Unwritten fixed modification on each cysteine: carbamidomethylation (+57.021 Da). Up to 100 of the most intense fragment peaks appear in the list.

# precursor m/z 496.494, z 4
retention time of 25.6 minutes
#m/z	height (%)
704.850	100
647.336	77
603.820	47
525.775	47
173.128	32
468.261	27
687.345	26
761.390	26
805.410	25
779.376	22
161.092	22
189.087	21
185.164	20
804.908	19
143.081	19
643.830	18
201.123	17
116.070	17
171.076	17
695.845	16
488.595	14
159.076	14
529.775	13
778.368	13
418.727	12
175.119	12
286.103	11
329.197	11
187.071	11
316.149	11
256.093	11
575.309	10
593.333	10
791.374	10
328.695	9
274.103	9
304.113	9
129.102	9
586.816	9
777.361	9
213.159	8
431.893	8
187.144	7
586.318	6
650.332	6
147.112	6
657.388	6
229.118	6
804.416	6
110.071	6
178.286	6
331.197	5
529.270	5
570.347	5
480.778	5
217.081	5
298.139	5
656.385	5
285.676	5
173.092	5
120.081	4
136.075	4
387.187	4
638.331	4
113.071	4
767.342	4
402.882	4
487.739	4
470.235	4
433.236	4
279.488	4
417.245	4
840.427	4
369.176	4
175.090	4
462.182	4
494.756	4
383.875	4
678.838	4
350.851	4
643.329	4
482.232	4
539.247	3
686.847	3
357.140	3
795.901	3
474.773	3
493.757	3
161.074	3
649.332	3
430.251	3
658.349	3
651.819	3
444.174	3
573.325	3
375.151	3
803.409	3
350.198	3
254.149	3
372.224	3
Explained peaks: 175.12 [y1]; 570.35 [y5]; 285.68 [y5^2]; 350.20 [y6^2]; 418.73 [y7^2]; 279.49 [y7^3]; 468.26 [y8^2]; 525.78 [y9^2]; 350.85 [y9^3]; 575.31 [y10^2]; 383.88 [y10^3]; 603.82 [y11^2]; 402.88 [y11^3]; 647.34 [y12^2]; 431.89 [y12^3]; 704.85 [y13^2]; 470.24 [y13^3]; 761.39 [y14^2]; 804.91 [y15^2]; 840.43 [y16^2]; 189.09 [b2]; 304.11 [b3]; 375.15 [b4]; 462.18 [b5]; 638.33 [y12-18^2]; 695.85 [y13-18^2]; 795.90 [y15-18^2]; 171.08 [b2-18]; 286.10 [b3-18]; 357.14 [b4-18]; 444.17 [b5-18]; 161.09 [a2]; 159.08 [internal-AS]; 173.13 [internal-SL-28]; 187.07 [internal-DA]; 201.12 [internal-SL]; 217.08 [internal-TD]; 229.12 [internal-LD]; 256.09 [internal-DAS-18]; 274.10 [internal-DAS]; 298.14 [internal-SLD-18]; 316.15 [internal-SLD]; 387.19 [internal-DASL]; 110.07 [Imm-H]; 805.41 [y15^2 M+1]
Candidates, best first:
#1 STDASLDSGVDVHEARPAR, 0.99
Molecular formula: C80H131N27O32
Theoretical neutral mass: 1981.9453 Da
Bonds covered: 14 of 18
Protein: Protein FAM171A2 (FAM171A2, A8MVW0)
Position in protein: 681-699
Protein's organism: Homo sapiens
Order taken from the database: S1-T2, A15-A18

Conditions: Sample: Homo sapiens. The study asks how the lysosomal protein TMEM55B coordinates cellular responses to oxidative stress. GFP-tagged TMEM55B (wild type or the PPXY-motif mutant P66A) was immunoprecipitated from U2OS cells treated with or without sodium arsenite, and the interactors and ubiquitination sites of TMEM55B were identified by mass spectrometry. Experimental condition: strain: U2OS; material: cells; genotype: overexpression of TMEM55B-GFP; extract: GFP immunoprecipitation, gel bands. The digest was prepared with trypsin. The instrument in this experiment was Orbitrap Fusion Lumos; ions were fragmented by HCD.